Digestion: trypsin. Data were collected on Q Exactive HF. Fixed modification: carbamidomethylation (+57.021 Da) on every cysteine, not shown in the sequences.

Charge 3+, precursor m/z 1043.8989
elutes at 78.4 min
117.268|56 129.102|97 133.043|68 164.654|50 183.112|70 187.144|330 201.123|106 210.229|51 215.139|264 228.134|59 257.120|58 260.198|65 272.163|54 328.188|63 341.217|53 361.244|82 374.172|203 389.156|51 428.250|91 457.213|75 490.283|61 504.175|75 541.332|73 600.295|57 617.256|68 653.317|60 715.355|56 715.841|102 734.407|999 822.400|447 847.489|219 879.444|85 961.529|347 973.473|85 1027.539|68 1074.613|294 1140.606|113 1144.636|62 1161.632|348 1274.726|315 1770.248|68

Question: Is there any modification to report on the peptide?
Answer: No.

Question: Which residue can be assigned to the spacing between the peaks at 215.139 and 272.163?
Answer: Difference 57.024, in line with glycine (G) (residue mass 57.021).

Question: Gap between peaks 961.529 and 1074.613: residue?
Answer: Delta = 113.084; match: leucine or isoleucine (L/I) (residue mass 113.084).

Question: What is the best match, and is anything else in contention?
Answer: TLGQAEALDKICEVDLVISLNIPFETLK [almost certain]

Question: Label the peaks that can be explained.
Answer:
- 734.407: y6
- 822.400: b15++
- 1161.632: y10
- 961.529: y8
- 187.144: a2
- 1274.726: y11
- 1074.613: y9
- 215.139: b2
- 847.489: y7
- 374.172: internal PFE
- 1140.606: b11
- 201.123: internal IS
- 129.102: y1-H2O
- 428.250: internal ALDK
- 361.244: y3
- 504.175: internal CEVD
- 183.112: internal IS-H2O
- 133.043: C(cam) immonium
- 1027.539: b10
- 260.198: y2
- 328.188: internal VDL
- 1144.636: y10-NH3
- 490.283: y4
- 653.317: b7-H2O
- 228.134: internal LN
- 600.295: b6
- 715.355: b13++
- 272.163: b3
- 341.217: internal LNI

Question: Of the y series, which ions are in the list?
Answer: y2, y3, y4, y6, y7, y8, y9, y10 and y11.